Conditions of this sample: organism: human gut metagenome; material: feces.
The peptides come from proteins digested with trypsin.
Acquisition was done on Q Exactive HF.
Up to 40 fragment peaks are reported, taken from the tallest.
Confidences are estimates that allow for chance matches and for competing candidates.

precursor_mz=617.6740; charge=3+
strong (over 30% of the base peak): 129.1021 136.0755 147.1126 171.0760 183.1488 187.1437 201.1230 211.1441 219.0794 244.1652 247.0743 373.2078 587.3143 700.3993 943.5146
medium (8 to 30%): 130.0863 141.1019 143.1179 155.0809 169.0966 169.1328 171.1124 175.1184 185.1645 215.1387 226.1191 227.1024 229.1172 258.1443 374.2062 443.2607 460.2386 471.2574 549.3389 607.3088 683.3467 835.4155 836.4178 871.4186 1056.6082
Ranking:
* DMIGPAPILGSVLGTNAPK [highly likely]
Mods: none
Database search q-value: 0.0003
Neutral mass: 1850.000 Da
Interpreted peaks: y1-18 (129.1021) | y1-17 (130.0863) | y1 (147.1126) | a2 (219.0794) | internal-GPA (226.1191) | y2 (244.1652) | b2 (247.0743) | internal-LGS (258.1443) | internal-PAPILG (549.3389) | y6 (587.3143) | y7 (700.3993) | y10 (943.5146) | y11 (1056.6082)